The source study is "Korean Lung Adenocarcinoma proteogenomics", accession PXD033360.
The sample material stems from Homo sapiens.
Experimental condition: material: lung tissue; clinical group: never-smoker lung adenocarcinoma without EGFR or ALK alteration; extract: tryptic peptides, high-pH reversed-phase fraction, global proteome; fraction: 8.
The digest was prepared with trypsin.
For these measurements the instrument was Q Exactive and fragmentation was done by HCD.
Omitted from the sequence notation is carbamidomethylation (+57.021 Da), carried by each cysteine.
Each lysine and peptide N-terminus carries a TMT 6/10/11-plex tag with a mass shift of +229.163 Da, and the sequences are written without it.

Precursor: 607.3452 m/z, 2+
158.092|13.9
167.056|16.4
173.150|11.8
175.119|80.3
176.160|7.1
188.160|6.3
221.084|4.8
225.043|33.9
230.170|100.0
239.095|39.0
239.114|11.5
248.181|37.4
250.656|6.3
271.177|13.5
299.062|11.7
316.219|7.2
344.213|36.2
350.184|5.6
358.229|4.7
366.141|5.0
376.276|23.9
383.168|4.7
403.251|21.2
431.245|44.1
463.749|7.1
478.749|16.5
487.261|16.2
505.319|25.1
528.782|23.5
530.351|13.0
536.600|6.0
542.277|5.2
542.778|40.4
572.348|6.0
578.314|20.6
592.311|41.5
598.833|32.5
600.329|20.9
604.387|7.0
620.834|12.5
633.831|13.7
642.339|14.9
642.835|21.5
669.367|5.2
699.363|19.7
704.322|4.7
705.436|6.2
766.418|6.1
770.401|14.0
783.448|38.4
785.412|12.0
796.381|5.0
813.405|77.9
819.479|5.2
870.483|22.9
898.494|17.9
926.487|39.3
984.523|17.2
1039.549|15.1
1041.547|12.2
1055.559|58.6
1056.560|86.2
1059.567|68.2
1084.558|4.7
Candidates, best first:
1) NSPNGNLIR (secure)
Molecular formula: C48[13C]4H89N16[15N]O16; Theoretical neutral mass: 1212.6778 Da; Error: -1.6 ppm; From protein: Cohesin subunit SA-1 (STAG1, Q8WVM7); Location: 458-466; Order taken from the database: P3-N4
Peak labels: 158.09 y1-NH3, 175.12 y1, 230.17 intact tag, 271.18 y2-NH3, 316.22 a1, 344.21 b1, 383.17 int. PNGN, 403.25 a2, 431.25 b2, 572.35 y5, 598.83 precursor-NH3++, 642.34 b4, 669.37 y6-NH3, 699.36 b5, 766.42 y7-NH3, 783.45 y7, 785.41 a6, 796.38 b6-NH3, 813.41 b6, 870.48 y8, 898.49 a7, 926.49 b7